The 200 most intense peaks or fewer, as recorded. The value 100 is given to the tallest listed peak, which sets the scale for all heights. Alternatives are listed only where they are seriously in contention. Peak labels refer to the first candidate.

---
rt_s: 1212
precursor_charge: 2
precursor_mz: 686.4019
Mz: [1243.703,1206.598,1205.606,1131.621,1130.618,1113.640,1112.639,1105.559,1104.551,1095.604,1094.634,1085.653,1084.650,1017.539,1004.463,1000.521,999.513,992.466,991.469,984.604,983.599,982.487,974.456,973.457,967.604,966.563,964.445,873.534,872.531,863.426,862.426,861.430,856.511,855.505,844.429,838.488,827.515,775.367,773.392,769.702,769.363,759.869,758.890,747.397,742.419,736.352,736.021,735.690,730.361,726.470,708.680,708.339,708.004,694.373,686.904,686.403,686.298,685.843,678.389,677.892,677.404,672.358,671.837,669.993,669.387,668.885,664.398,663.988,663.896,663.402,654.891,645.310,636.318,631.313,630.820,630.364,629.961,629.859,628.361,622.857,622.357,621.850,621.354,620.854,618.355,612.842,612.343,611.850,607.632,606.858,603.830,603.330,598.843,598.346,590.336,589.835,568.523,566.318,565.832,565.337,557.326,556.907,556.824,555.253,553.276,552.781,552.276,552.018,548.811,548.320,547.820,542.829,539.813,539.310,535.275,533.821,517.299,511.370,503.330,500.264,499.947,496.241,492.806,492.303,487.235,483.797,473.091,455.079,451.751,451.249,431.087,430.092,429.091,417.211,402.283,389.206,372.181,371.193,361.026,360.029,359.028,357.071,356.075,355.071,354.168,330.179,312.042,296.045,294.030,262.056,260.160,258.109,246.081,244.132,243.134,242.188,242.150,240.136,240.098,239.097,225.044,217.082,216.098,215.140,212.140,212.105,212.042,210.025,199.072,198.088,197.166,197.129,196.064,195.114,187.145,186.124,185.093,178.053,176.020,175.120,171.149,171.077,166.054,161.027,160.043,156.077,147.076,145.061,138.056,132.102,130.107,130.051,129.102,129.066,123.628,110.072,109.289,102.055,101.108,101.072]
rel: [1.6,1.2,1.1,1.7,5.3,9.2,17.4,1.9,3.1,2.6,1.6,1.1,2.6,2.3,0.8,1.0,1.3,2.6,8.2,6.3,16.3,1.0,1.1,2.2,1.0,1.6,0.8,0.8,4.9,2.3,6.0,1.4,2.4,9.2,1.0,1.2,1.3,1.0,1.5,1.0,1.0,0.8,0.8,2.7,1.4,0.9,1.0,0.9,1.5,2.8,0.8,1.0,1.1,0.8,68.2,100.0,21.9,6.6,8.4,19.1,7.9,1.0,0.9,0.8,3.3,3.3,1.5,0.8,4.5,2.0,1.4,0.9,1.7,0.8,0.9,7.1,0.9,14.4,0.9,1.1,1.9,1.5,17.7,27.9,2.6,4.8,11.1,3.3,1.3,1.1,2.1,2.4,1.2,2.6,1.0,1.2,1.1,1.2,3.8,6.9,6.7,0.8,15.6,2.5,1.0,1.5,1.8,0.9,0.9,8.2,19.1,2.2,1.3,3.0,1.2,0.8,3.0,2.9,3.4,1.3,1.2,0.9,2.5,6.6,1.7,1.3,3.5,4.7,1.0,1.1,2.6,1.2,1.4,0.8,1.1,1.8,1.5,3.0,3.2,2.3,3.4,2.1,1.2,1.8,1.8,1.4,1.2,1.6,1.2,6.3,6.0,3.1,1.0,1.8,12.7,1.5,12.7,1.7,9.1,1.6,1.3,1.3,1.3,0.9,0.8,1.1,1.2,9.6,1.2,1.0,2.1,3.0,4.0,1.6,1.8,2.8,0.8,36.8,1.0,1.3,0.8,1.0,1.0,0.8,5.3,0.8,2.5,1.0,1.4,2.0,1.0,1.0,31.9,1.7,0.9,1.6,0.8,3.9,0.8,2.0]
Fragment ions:
132.102  y1 +L
260.160  y2 +Q
389.206  y3 +E
517.299  y4 +K
861.430  y7 +TNE
1017.539  y8 +R
1130.618  y9 +I
1243.703  y10 +I
242.188  b2 +KI
511.370  b4 +IR
726.470  b6 +TN
855.505  b7 +E
983.599  b8 +K
492.303  b8(2+)
1112.639  b9 +E
556.824  b9(2+)
620.854  b10(2+) +Q
242.150  y2-18
243.134  y2-17
371.193  y3-18
372.181  y3-17
999.513  y8-18
1094.634  b9-18
547.820  b9-18(2+)
611.850  b10-18(2+)
612.343  b10-17(2+)
101.108  a1
827.515  a7
1084.650  a9
677.404  precursor-18(2+)
677.892  precursor-17(2+)
686.403  precursor(2+)
198.088  internal TN-18
216.098  internal TN
240.098  internal EQ-18
258.109  internal EQ
101.072  Q immonium
102.055  E immonium
492.806  b8(2+) iso1
548.320  b9-18(2+) iso1
557.326  b9(2+) iso1
612.842  b10-17(2+) iso1
621.354  b10(2+) iso1
621.850  b10(2+) iso2
622.357  b10(2+) iso3
678.389  precursor-17(2+) iso1
686.904  precursor(2+) iso1
856.511  b7 iso1
984.604  b8 iso1
1000.521  y8-18 iso1
1085.653  a9 iso1
1113.640  b9 iso1
1131.621  y9 iso1
Putative peptide: KIIRTNEKEQL
Confidence: 99%
Modifications: none | Monoisotopic mass: 1370.7882 Da | Precursor error: +0.8 ppm | Matched intensity: 56% | Protein's organism: Homo sapiens | Precursor neutral mass: 1370.789 Da | Order taken from the database: T5-N6

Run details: Derived from Homo sapiens. Conditions of this sample: material: prefrontal cortex, sarkosyl-insoluble filament extract; clinical group: FTLD-TDP type C; extract: sarkosyl-insoluble, chymotrypsin digest; fraction: 1. Peptides were produced with chymotrypsin as the protease. These are HCD spectra acquired on Q Exactive Plus.